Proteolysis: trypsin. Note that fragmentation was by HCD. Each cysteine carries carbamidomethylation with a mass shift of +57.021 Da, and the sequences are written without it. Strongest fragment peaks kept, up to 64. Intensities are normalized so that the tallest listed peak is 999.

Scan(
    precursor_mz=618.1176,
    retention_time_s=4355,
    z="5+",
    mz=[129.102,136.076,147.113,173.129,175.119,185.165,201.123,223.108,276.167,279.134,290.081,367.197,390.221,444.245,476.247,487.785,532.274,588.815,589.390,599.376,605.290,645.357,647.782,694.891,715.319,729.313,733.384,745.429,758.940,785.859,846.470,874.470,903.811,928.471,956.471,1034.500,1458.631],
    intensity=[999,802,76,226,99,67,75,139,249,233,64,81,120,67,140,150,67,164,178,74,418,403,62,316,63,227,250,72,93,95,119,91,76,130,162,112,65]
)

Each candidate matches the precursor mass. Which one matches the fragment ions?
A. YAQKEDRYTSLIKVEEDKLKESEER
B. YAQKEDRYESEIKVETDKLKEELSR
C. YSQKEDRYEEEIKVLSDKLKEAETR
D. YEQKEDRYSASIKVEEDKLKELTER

Choice C (YSQKEDRYEEEIKVLSDKLKEAETR).

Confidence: high
Interpreted peaks: 136.076 is immonium Y | 605.290 is y_5+ | 645.357 is y_11++ | 694.891 is y_12++ | 733.384 is y_6+ | 276.167 is y_2+ | 729.313 is b_11++ | 173.129 is internal LS-CO | 588.815 is y_10++ | 487.785 is y_8++ | 476.247 is y_4+ | 223.108 is a_2+ | 846.470 is y_7+ | 175.119 is y_1+ | 785.859 is b_12++ | 758.940 is y_13++ | 367.197 is y_6++ | 201.123 is internal LS | 444.245 is internal LSDK